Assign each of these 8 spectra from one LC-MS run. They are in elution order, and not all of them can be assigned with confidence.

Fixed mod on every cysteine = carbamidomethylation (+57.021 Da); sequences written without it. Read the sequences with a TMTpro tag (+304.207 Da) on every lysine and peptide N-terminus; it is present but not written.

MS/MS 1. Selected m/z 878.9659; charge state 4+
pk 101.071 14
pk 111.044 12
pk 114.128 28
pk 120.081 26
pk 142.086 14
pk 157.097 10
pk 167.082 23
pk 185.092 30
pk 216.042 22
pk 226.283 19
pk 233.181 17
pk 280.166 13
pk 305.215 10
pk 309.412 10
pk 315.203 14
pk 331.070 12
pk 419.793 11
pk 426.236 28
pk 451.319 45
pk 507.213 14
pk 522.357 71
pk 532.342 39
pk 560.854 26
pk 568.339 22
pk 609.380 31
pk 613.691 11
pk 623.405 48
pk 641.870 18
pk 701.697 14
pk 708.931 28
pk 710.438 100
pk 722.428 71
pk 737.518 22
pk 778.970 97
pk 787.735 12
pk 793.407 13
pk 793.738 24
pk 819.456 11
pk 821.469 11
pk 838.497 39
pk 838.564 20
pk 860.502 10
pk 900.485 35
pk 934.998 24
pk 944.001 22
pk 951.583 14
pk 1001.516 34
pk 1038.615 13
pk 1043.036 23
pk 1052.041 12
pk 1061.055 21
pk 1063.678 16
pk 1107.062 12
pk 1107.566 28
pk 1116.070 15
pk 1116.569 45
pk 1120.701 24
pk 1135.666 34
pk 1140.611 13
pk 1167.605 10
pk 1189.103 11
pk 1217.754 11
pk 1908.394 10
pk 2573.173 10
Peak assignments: 710.44 [y4]; 778.97 [b9(2+)]; 522.36 [y2]; 722.43 [b8(2+)]; 623.41 [y3]; 451.32 [y1]; 532.34 [b4(2+)]; 838.50 [y5]; 900.49 [b10(2+)]; 1001.52 [b12(2+)]; 1135.67 [y8]; 609.38 [b6(2+)]; 185.09 [PS internal]; 1107.57 [b14-H2O(2+) M+1]; 426.24 [PSLQ internal]; 560.85 [b5(2+)]; 120.08 [F immonium]; 1120.70 [b5]; 935.00 [b11-H2O(2+)]; 1043.04 [b13-H2O(2+)]; 167.08 [PS-H2O internal]; 216.04 [Y(ph) immonium]; 737.52 [b1]; 568.34 [y8(2+)]; 944.00 [b11(2+)]; 838.56 [b2]; 641.87 [y9(2+)]; 1063.68 [b4]; 1116.07 [b14(2+)]; 951.58 [y6]; 101.07 [Q immonium]; 1038.62 [y7]; 1107.06 [b14-H2O(2+)]; 1052.04 [b13(2+)]; 331.07 [Y(+79.97)S internal]; 1217.75 [b6]; 821.47 [y5-NH3]; 305.22 [cleaved tag]; 157.10 [PS-CO internal]
Proposed sequence: KTPQGPPEIY(+79.97)SDTQFPSLQSTAK
Confidence: very likely
Calculated monoisotopic mass: 3511.8422 Da
Precursor error: -2.2 ppm
Organism: Homo sapiens

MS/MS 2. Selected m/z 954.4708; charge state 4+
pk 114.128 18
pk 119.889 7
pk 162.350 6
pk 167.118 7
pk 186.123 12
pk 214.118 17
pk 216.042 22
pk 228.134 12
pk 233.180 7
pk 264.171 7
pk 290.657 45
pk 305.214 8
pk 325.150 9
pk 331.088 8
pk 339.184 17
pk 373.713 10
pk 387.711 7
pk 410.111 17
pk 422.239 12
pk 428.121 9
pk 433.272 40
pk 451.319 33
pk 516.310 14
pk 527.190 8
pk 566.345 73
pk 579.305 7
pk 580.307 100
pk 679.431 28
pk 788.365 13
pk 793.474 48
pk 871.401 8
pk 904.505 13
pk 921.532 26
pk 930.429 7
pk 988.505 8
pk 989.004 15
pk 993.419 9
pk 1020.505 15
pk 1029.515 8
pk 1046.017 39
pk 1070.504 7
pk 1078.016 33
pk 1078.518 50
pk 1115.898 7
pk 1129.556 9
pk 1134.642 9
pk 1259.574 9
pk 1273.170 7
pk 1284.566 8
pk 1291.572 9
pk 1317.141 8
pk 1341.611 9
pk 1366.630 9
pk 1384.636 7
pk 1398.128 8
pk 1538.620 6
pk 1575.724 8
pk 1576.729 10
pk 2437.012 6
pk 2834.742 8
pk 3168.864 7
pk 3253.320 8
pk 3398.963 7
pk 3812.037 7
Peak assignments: 580.31 [b2]; 566.35 [y2]; 1078.52 [b16(2+) M+1]; 793.47 [y4]; 433.27 [b1]; 1078.02 [b16(2+)]; 451.32 [y1]; 679.43 [y3]; 921.53 [y5]; 216.04 [Y(ph) immonium]; 214.12 [VN internal]; 410.11 [PSY(+79.97)-H2O internal]; 1020.51 [b15(2+)]; 516.31 [b2-CH4SO]; 904.51 [y5-NH3]; 228.13 [VQ internal]; 186.12 [VN-CO internal]; 1366.63 [y20-H2O(2+)]; 1291.57 [b19(2+)]; 428.12 [PSY(+79.97) internal]; 1134.64 [y7]; 1398.13 [b21(2+)]; 305.21 [cleaved tag]; 527.19 [PSY(+79.97)V internal]
Proposed sequence: QM(+15.99)PPPPPCPGRELFDDPSY(+79.97)VNVQNLDK
Confidence: very likely
Calculated monoisotopic mass: 3813.8393 Da
Precursor error: +3.9 ppm
Organism: Homo sapiens

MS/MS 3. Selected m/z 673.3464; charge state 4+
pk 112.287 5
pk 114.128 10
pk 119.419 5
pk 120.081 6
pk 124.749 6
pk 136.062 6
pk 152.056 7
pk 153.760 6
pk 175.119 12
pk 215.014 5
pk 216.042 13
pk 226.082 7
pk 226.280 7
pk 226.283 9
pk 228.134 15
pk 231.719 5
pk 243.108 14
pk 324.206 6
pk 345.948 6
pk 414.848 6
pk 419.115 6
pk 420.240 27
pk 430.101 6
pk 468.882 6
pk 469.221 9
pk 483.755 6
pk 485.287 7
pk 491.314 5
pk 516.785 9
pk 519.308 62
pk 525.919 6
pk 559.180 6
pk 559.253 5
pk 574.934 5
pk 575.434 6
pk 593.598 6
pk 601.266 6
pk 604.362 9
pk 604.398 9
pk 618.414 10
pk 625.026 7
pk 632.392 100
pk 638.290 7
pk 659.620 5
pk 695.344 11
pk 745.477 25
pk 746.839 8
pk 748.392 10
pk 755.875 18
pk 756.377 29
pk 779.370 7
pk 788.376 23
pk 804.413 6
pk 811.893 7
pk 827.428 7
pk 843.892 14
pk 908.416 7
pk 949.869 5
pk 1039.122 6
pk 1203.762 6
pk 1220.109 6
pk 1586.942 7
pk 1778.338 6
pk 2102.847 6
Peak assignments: 632.39 [b3]; 519.31 [b2]; 420.24 [b1]; 745.48 [b4]; 228.13 [IN internal]; 243.11 [NQ internal]; 216.04 [Y(ph) immonium]; 175.12 [y1]; 516.79 [y5(2+)]; 604.40 [a3]; 469.22 [y3]; 120.08 [F immonium]; 430.10 [GEY(+79.97) internal]; 491.31 [a2]
Proposed sequence: DVIINQEGEY(+79.97)IKMFM(+15.99)R
Confidence: very likely
Other possibilities: DVIINQEGEY(+79.97)IKM(+15.99)FMR - long shot
Same sequence; the site is what is uncertain.
Calculated monoisotopic mass: 2689.3506 Da
Precursor error: +2.2 ppm
Organism: Homo sapiens

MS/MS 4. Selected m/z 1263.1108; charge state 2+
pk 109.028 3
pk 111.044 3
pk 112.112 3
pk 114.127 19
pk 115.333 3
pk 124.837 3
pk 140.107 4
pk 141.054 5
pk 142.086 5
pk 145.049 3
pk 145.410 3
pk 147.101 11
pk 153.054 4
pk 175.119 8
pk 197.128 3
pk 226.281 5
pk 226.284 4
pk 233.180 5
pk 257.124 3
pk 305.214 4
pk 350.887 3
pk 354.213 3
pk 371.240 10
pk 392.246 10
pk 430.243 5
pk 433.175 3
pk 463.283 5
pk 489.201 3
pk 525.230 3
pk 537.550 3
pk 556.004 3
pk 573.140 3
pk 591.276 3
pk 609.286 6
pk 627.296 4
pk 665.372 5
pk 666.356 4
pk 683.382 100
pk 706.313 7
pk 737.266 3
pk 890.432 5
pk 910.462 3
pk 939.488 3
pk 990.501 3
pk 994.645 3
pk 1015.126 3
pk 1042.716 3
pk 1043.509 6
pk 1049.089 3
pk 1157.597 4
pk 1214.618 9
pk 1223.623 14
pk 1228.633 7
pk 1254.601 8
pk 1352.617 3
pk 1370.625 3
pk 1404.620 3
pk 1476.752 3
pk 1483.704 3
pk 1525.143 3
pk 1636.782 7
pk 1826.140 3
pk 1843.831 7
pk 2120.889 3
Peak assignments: 683.38 [y6]; 392.25 [b1]; 371.24 [y3]; 1254.60 [prec-NH3(2+)]; 175.12 [y1]; 706.31 [b3]; 1043.51 [y10]; 665.37 [y6-H2O]; 463.28 [b2]; 890.43 [b5]; 305.21 [cleaved tag]; 666.36 [y6-NH3]; 354.21 [y3-NH3]; 197.13 [PV internal]
Proposed sequence: SAY(+79.97)ALCTFALSTGDPSQPVR
Confidence: very likely
Calculated monoisotopic mass: 2524.1994 Da
Precursor error: +3.0 ppm
Organism: Homo sapiens

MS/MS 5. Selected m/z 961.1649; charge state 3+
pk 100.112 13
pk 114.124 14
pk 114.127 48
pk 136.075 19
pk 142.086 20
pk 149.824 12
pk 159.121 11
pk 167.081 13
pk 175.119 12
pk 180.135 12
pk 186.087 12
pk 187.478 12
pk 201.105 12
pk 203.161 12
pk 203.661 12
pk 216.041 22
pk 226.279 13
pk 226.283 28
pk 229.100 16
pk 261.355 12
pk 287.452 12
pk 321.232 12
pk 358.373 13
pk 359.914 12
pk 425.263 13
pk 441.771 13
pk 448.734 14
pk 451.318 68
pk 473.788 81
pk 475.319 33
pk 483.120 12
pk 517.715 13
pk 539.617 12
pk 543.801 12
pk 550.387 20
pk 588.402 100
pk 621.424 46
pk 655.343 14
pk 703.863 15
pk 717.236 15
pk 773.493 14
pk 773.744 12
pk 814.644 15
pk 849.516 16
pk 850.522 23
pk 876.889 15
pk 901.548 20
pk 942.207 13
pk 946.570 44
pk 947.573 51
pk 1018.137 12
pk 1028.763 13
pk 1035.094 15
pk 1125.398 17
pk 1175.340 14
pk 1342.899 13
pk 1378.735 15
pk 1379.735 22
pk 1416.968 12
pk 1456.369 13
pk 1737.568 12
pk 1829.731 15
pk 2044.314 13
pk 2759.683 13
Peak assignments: 588.40 [b3]; 473.79 [y6(2+)]; 451.32 [y1]; 947.57 [y6 M+1]; 621.42 [y3]; 946.57 [y6]; 475.32 [b2]; 216.04 [Y(ph) immonium]; 550.39 [y2]; 136.08 [Y immonium]; 849.52 [y5]; 425.26 [y5(2+)]
Proposed sequence: GLLPSQY(+79.97)GQEVYDTPPMAVK
Confidence: toss-up
Other possibilities: GLLPS(+79.97)QYGQEVYDTPPMAVK - long shot
Same sequence; the site is what is uncertain.
Organism: Homo sapiens

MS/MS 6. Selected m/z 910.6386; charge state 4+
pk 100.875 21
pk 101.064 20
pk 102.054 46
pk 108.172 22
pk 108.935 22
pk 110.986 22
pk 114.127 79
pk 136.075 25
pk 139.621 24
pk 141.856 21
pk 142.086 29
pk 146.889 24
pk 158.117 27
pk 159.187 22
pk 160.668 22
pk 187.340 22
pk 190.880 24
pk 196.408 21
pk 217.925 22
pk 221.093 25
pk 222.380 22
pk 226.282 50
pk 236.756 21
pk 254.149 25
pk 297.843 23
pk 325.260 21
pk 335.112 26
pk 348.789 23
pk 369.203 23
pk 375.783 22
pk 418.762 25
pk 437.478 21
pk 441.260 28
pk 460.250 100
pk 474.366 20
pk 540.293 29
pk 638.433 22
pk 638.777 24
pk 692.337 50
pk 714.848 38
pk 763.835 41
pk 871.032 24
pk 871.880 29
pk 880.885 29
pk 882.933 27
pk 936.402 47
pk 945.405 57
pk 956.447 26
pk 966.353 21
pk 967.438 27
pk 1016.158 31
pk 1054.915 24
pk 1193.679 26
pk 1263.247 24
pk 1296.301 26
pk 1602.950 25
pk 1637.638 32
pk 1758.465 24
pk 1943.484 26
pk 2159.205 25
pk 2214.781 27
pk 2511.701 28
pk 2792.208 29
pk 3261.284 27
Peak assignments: 460.25 [y4]; 945.41 [b14(2+)]; 692.34 [y6]; 936.40 [b14-H2O(2+)]; 102.05 [E immonium]; 763.84 [b11(2+)]; 714.85 [b11-H3PO4(2+)]; 1637.64 [y13]; 880.89 [b13(2+)]; 871.88 [b13-H2O(2+)]; 441.26 [b6-H3PO4(2+)]; 136.08 [Y immonium]
Proposed sequence: THAVS(+79.97)VSETDDYAEIIDEEDTY(+79.97)TMPSTR
Confidence: long shot
Other possibilities: THAVS(+79.97)VSETDDY(+79.97)AEIIDEEDTYTMPSTR - long shot; T(+79.97)HAVSVSETDDYAEIIDEEDTY(+79.97)TMPSTR - long shot; T(+79.97)HAVSVSETDDY(+79.97)AEIIDEEDTYTMPSTR - long shot
Same sequence; the site is what is uncertain.
Organism: Homo sapiens

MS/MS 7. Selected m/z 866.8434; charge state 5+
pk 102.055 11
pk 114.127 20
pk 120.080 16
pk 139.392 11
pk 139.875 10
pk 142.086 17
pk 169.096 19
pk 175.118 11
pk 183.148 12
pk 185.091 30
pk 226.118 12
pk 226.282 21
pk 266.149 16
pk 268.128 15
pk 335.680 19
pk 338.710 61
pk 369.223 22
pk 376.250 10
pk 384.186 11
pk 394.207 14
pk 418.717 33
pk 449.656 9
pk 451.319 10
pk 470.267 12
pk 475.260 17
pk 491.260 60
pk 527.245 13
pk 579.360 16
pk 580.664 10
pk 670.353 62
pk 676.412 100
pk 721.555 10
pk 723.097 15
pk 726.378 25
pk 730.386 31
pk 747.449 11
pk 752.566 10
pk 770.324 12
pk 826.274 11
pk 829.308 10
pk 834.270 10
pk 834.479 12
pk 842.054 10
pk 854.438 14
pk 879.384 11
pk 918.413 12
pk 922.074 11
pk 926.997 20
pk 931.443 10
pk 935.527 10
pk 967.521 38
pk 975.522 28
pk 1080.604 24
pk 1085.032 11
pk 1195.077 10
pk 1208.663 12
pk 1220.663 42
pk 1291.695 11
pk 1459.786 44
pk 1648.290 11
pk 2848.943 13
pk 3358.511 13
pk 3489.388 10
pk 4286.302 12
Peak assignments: 676.41 [y6]; 670.35 [b3]; 338.71 [y6(2+)]; 491.26 [PPPAQ internal]; 1459.79 [y15]; 1220.66 [y12]; 967.52 [b6]; 185.09 [PS internal]; 975.52 [y20(2+)]; 1080.60 [b7]; 369.22 [y3]; 927.00 [y19(2+)]; 169.10 [PA internal]; 579.36 [y5]; 266.15 [PPA internal]; 120.08 [F immonium]; 854.44 [b5]; 394.21 [PPAQ internal]; 226.12 [QP internal]; 834.48 [y8]; 1208.66 [b8]; 1291.70 [y13]; 102.06 [E immonium]; 175.12 [y1]; 747.45 [y7]; 935.53 [y9]; 376.25 [b1]
Proposed sequence: AFM(+15.99)PSILQNETY(+79.97)GALLSGSPPPAQPAAPSTTSAPPLPPR
Confidence: very likely
Calculated monoisotopic mass: 4329.1717 Da
Precursor error: +2.1 ppm
Organism: Homo sapiens

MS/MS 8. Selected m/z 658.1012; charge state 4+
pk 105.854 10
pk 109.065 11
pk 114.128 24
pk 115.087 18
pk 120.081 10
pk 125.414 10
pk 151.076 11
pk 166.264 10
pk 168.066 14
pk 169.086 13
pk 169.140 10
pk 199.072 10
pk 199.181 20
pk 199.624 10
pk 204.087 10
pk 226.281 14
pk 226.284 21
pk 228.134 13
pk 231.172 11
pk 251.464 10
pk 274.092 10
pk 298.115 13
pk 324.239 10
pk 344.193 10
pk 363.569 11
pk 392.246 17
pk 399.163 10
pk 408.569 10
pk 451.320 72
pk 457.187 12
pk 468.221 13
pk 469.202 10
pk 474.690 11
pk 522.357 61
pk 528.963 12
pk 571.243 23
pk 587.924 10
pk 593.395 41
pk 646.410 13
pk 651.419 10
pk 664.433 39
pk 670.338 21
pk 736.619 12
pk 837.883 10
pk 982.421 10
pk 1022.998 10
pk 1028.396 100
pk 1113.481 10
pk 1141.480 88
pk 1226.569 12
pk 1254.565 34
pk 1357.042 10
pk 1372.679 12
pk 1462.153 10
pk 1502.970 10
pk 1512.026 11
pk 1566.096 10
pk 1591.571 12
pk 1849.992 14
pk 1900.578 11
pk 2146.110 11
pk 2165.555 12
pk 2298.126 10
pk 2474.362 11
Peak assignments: 1028.40 [b5]; 1141.48 [b6]; 451.32 [y1]; 522.36 [y2]; 593.40 [y3]; 664.43 [y4]; 1254.57 [b7]; 670.34 [b3]; 392.25 [b1]; 228.13 [IGG internal]; 1226.57 [a7]; 1113.48 [a6]
Proposed sequence: SYDY(+79.97)DLIIIGGGSGGLAAAK
Confidence: very likely
Calculated monoisotopic mass: 2628.3697 Da
Precursor error: +2.3 ppm
Organism: Homo sapiens

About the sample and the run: Species sampled: Homo sapiens. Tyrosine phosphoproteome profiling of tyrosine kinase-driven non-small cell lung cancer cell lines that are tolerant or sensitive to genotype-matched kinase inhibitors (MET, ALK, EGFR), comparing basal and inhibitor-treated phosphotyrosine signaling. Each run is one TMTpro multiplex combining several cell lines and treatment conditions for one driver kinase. The sample: material: cultured cancer cells; medium: RPMI-1640 with 10% FBS; extract: phosphotyrosine peptide immunoprecipitation then Fe-NTA enrichment. The enzyme used for digestion was trypsin. Mass spectrometer Orbitrap Exploris 480, fragmentation HCD.